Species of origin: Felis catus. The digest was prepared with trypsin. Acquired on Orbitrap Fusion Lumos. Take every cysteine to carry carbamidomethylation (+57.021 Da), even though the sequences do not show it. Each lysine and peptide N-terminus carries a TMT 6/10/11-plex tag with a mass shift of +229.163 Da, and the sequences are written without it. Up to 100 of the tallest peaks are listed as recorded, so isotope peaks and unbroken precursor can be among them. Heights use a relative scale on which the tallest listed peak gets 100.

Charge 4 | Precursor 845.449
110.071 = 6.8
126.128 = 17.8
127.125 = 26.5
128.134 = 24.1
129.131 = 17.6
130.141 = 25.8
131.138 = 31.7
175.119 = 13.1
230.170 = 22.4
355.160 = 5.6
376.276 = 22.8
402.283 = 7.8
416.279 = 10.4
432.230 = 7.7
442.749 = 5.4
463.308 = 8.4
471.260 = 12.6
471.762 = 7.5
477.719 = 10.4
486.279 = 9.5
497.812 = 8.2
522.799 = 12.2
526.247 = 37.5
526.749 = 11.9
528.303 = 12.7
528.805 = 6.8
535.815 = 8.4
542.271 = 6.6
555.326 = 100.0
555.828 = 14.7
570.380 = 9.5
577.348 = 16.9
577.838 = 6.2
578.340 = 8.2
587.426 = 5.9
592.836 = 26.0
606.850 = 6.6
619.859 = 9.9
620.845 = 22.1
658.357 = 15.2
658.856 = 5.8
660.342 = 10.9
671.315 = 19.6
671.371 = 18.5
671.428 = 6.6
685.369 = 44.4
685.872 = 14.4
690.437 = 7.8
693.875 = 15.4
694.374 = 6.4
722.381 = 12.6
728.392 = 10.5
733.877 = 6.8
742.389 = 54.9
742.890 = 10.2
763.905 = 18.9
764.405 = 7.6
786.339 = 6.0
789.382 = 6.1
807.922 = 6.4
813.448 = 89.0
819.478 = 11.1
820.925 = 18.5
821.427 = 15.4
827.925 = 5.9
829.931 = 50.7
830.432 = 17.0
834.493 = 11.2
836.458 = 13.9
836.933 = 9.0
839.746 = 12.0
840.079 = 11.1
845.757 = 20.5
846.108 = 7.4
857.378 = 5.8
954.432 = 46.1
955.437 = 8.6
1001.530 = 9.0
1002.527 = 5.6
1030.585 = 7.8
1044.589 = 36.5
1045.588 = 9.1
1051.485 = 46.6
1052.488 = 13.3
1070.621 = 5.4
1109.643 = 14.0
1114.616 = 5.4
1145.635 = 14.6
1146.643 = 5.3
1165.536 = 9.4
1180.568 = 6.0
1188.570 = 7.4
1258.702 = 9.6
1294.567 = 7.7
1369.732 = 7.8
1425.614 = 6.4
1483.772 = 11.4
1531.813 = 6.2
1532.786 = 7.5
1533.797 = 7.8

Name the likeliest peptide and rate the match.
1. IVQTYHVNMAGTNPYTTITPQEINSK - 0.99

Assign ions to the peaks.
110.071 imm(H), 126.128 reporter ion, 127.125 reporter ion, 128.134 reporter ion, 129.131 reporter ion, 130.141 reporter ion, 131.138 reporter ion, 230.170 tag ion, 355.160 internal PQE, 376.276 y1, 463.308 y2, 486.279 b6²⁺, 522.799 y7²⁺, 535.815 b7²⁺, 570.380 b3, 577.348 y3, 592.836 b8²⁺, 658.357 b9²⁺, 658.856 b9²⁺ iso1, 671.428 b4, 690.437 y4, 693.875 b10²⁺, 694.374 b10²⁺ iso1, 722.381 b11²⁺, 763.905 b12-H2O²⁺, 764.405 b12-H2O²⁺ iso1, 819.478 y5, 820.925 b13-H2O²⁺, 821.427 b13-H2O²⁺ iso1, 829.931 b13²⁺, 830.432 b13²⁺ iso1, 834.493 b5, 1044.589 y7, 1045.588 y7 iso1, 1070.621 b7, 1145.635 y8, 1146.643 y8 iso1
Likely interfering peptide: SDIDEIVLVGGSTR [z=2] - 175.119 y1, 432.230 b2, 660.342 b4, 789.382 b5, 1001.530 b7, 1030.585 y10, 1114.616 b8, 1258.702 y12